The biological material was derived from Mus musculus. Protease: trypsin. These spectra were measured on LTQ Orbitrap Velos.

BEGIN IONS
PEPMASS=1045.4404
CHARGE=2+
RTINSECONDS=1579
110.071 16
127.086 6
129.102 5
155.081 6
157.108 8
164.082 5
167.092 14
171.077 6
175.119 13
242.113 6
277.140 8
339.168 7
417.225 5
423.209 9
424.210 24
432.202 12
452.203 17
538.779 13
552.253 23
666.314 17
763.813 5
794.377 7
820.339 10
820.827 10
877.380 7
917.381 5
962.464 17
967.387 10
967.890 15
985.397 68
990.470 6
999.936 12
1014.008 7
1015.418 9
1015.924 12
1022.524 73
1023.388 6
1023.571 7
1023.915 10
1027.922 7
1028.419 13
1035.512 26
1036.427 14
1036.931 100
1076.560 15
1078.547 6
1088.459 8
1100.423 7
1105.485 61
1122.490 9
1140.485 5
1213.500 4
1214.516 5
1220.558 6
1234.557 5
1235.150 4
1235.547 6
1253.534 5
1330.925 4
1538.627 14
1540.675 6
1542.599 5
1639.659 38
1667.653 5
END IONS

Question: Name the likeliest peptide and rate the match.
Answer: RHEEGHMLN[+0.9840]C[+57.0215]TC[+57.0215]FGQGR
Probability: 99%

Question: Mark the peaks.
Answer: y1 175.119, y4 417.225, y8 985.397, y9 1100.423, y10 1213.500, y13 1538.627, y14 1667.653, y16 2+ 967.387, b3 423.209, b4 552.253, b7 877.380, b8 990.470, b9 1105.485, b12 2+ 763.813, y1-H2O 157.108, b2-NH3 277.140, b9-NH3 1088.459, a8 962.464, p-H2O 2+ 1036.427, p-NH3 2+ 1036.931, imm. H 110.071, y16 2+ isotope 967.890

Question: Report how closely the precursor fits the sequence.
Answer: With a calculated m/z of 1045.4411, the error comes to -0.7 ppm.

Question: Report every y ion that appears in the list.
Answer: y1, y4, y8, y9, y10, y13, y14 and y16.

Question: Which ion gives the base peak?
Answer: The peak at m/z 1036.931 is assigned to p-NH3 2+, which represents the whole peptide after loss of ammonia.